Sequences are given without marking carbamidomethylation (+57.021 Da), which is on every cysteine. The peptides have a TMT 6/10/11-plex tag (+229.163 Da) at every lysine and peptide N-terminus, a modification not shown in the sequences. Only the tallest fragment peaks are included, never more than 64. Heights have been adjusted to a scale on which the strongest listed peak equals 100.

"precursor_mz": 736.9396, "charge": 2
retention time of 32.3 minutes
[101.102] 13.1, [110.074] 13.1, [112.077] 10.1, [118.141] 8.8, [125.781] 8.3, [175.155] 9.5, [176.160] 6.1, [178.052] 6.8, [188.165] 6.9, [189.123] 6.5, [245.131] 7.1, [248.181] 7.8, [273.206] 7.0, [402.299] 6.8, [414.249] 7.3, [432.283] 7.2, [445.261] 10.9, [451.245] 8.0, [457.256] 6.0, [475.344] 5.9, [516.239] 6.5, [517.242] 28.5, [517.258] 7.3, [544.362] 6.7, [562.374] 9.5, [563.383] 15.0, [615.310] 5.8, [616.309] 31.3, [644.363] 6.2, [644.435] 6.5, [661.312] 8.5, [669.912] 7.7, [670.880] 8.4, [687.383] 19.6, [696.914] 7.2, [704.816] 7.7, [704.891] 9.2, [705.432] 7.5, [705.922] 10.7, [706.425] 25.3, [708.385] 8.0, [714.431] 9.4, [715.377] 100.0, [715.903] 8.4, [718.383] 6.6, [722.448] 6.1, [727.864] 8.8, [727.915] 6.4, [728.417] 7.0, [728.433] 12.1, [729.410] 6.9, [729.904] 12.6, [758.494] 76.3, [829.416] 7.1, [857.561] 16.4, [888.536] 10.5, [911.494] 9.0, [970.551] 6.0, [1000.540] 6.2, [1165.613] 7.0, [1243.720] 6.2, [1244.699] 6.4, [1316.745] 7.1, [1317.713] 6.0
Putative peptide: DGDVVPVSVK
How sure: confident
Next best: -
PTMs: only the fixed ones
Elemental formula: C60[13C]8H115N13[15N]2O20
Calculated mass: 1471.8652 Da
Error: -0.4 ppm
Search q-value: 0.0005
From protein: Protein groES (HaLaN_15549, A0A699Z945)
Location: 54-63
Measured neutral mass: 1471.865 Da
Stretches of unproven order: D1-D3, P6-V7, V9-K10
What each peak is: b5+ (715.377), y5+ (758.494), b4+ (616.309), b3+ (517.242), a5+ (687.383), y6+ (857.561), y3+ (562.374), b7+ (911.494), precursor-NH3++ (728.417), y3-H2O+ (544.362), y2+ (475.344)

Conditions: The study profiles the proteins of extracellular vesicles isolated from the culture medium of the microalga Haematococcus pluvialis at three growth stages (green vegetative motile, green nonmotile, red nonmotile cyst), grown under high light and sodium acetate stress. Two biological replicates per stage were TMT-labelled, pooled, and fractionated by HPLC before LC-MS/MS. Recorded for this sample: organism: Haematococcus pluvialis; material: extracellular vesicles from culture medium; treatment: high light (350 µmol/m2/s) and sodium acetate (45 mM) stress; extract: exosome protein extraction kit, tryptic peptides; method: TMT labelling, HPLC fractionation, LC-MS/MS. The proteins underwent trypsin digestion.